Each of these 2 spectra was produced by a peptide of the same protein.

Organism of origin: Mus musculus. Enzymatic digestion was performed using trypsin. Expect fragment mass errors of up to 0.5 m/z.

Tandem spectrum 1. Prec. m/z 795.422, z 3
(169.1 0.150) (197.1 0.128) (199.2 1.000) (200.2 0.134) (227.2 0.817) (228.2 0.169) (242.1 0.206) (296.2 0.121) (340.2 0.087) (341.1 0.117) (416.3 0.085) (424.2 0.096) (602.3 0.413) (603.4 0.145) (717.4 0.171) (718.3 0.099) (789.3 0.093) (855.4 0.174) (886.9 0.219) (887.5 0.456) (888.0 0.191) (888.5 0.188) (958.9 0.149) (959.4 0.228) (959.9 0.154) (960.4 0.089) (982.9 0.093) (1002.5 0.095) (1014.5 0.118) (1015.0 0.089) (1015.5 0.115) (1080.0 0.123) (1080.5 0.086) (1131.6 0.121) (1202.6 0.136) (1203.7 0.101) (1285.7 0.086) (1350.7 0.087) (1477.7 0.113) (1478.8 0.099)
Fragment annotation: 199.2 a2, 227.2 b2, 340.2 b3, 416.3 y3, 602.3 y5, 603.4 y5 isotope, 717.4 y6, 718.3 y6 isotope, 886.9 y16++, 887.5 y8, 959.4 y18++, 1002.5 y9, 1014.5 y19-NH3++ or y19-H2O++, 1080.0 y20++, 1131.6 y10, 1202.6 y11, 1203.7 y11 isotope, 1477.7 y13, 1478.8 y13 isotope
Proposed sequence: IILQGSPVVQM(ox)AEDAVDGERLK - firm, 99%

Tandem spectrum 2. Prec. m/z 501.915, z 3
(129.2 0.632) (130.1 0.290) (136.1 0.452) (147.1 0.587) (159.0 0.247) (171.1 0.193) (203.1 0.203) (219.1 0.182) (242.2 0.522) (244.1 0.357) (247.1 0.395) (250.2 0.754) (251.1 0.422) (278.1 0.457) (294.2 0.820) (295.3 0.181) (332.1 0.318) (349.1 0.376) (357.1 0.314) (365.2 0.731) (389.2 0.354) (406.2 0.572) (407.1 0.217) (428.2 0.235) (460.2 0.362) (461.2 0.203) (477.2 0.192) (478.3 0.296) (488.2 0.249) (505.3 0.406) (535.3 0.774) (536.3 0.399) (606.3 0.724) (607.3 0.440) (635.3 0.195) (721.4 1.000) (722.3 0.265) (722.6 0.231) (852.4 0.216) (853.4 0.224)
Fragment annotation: 129.2 y1-H2O, 136.1 imm Y, 147.1 y1, 250.2 a2, 278.1 b2, 294.2 y2, 332.1 b3-NH3, 349.1 b3, 365.2 y3, 389.2 b4-NH3, 406.2 b4, 407.1 b4 isotope, 478.3 y4, 488.2 b5-NH3, 505.3 b5, 535.3 y5, 606.3 y6, 635.3 b6-NH3, 721.4 y7, 722.3 y7 isotope, 852.4 y8
Proposed sequence: NYAGVFMDAGLAFK - firm, 99%

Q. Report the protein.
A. Complement C3 (C3, P01027).